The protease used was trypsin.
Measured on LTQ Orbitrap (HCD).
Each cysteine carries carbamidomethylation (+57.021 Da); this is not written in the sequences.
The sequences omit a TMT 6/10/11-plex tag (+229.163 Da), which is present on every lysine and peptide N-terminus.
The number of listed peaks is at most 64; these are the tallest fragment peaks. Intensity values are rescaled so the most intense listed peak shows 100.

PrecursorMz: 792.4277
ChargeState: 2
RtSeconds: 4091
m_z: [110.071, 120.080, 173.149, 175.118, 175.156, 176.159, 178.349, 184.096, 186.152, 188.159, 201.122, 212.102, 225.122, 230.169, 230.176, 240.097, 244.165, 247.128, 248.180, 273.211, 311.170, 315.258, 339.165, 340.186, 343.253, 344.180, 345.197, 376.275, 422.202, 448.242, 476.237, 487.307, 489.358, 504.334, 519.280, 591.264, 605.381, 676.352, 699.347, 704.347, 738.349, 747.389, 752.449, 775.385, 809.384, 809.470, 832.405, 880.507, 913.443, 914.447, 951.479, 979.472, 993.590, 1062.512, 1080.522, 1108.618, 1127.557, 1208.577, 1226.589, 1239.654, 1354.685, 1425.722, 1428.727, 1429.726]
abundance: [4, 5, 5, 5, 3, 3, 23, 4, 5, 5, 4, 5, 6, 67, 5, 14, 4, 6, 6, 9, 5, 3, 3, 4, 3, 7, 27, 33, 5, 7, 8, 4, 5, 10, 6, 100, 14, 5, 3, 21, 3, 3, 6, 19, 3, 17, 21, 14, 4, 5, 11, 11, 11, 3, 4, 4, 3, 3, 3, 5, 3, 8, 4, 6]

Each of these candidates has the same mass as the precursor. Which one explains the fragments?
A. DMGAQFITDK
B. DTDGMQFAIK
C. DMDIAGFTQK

Selected: C, DMDIAGFTQK.

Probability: 99%
Peak assignments: 120.080 (Imm-F), 230.169 (intact tag), 345.197 (b1), 376.275 (y1), 448.242 (a2), 476.237 (b2), 487.307 (y2-17), 504.334 (y2), 591.264 (b3), 605.381 (y3), 676.352 (a4), 704.347 (b4), 747.389 (a5), 752.449 (y4), 775.385 (b5), 809.470 (y5), 832.405 (b6), 880.507 (y6), 951.479 (a7), 979.472 (b7), 993.590 (y7), 1062.512 (b8-18), 1080.522 (b8), 1108.618 (y8), 1208.577 (b9), 1239.654 (y9)